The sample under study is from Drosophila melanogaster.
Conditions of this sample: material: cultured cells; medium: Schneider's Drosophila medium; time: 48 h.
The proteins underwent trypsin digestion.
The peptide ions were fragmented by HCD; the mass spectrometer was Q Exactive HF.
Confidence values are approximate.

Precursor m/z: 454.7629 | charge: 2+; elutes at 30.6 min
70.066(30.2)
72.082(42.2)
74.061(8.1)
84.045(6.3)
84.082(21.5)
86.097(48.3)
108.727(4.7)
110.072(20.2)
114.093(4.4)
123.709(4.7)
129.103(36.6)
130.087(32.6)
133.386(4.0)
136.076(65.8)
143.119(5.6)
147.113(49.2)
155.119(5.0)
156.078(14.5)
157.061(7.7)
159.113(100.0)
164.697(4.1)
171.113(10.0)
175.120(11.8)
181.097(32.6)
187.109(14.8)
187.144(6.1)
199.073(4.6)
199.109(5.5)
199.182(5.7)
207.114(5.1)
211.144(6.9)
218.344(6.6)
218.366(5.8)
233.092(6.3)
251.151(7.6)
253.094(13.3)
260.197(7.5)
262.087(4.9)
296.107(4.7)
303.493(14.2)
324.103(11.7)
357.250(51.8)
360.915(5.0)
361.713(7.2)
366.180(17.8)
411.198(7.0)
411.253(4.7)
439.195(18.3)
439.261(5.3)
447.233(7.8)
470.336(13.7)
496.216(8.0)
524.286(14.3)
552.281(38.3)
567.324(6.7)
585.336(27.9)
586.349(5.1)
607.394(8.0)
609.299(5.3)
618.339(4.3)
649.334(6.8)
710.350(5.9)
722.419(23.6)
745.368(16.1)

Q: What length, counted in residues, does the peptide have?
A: Residue count: 8.

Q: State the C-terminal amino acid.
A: Lysine, written K.

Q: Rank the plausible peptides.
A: SVDHLPLK
Match probability: 0.99

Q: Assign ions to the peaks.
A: y1+ 147.113; y2+ 260.197; y3+ 357.250; y4+ 470.336; y5+ 607.394; y6+ 722.419; y6++ 361.713; y7++ 411.253; b2+ 187.109; b4+ 439.195; b5+ 552.281; b6+ 649.334; y1-H2O+ 129.103; y1-NH3+ 130.087; a2+ 159.113; a4+ 411.198; a5+ 524.286; int. LP 211.144; int. HL 251.151; int. DH 253.094; int. DHL 366.180; imm. P 70.066; imm. V 72.082; imm. K-NH3 84.082; imm. L/I 86.097; imm. H 110.072

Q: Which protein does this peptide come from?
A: COP9 signalosome complex subunit 6 (CSN6, Q9VCY3), residues 173 to 180.

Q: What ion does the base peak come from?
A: The m/z 159.113 peak is a2+, meaning the first 2 residues (SV), charge 1+, minus CO.